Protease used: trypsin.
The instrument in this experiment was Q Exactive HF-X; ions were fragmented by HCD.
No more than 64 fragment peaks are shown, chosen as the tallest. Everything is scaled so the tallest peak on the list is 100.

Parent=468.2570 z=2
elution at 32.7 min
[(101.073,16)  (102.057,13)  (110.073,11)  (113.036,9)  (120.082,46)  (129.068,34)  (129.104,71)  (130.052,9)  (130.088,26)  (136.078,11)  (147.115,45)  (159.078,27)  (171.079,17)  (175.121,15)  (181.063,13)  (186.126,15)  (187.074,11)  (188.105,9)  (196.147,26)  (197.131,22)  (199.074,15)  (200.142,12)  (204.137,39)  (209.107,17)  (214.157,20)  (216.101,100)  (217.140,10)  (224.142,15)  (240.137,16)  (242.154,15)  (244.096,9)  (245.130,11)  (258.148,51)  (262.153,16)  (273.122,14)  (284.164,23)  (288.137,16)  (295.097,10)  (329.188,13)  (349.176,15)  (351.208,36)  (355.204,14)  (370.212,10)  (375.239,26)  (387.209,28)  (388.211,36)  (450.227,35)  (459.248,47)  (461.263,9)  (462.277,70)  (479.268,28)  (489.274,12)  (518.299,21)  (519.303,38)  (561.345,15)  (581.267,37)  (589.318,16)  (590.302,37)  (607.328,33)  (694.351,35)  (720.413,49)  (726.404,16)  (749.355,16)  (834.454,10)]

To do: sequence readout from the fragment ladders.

At charge 2+, a precursor m/z of 468.2570 gives a neutral mass of 934.499 Da.

y fragments, read from the C-terminus, starting with one water and one proton (19.018):
y1 147.115: +128.097 = K
y2 204.137: +57.022 = G
y3 351.208: +147.071 = F
y4 479.268: +128.060 = Q
y5 607.328: +128.060 = Q
y6 720.413: +113.085 = L/I
y7 834.454: +114.041 = N
Step from the final y ion to the whole peptide (MH+): 101.05 = T

In the b series, reading runs from the N-terminus and begins at a proton (1.007):
b2 216.101: +215.094 = a gap that fits N + T, or Q + S (order open)
b3 329.188: +113.087 = L/I

The spectrum is assigned to TNIQQFGK, calculated mass 934.487 Da. Telling L from I takes more than these masses.

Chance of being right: 99%
Assigned peaks: y1+ at 147.115 | y2+ at 204.137 | y3+ at 351.208 | y4+ at 479.268 | y4++ at 240.137 | y5+ at 607.328 | y6+ at 720.413 | y7+ at 834.454 | b2+ at 216.101 | b3+ at 329.188 | y1-H2O+ at 129.104 | y1-NH3+ at 130.088 | y2-H2O+ at 186.126 | y5-NH3+ at 590.302 | b2-NH3+ at 199.074 | a2+ at 188.105 | precursor-H2O++ at 459.248 | int IQQ at 370.212 | imm(Q) at 101.073 | imm(F) at 120.082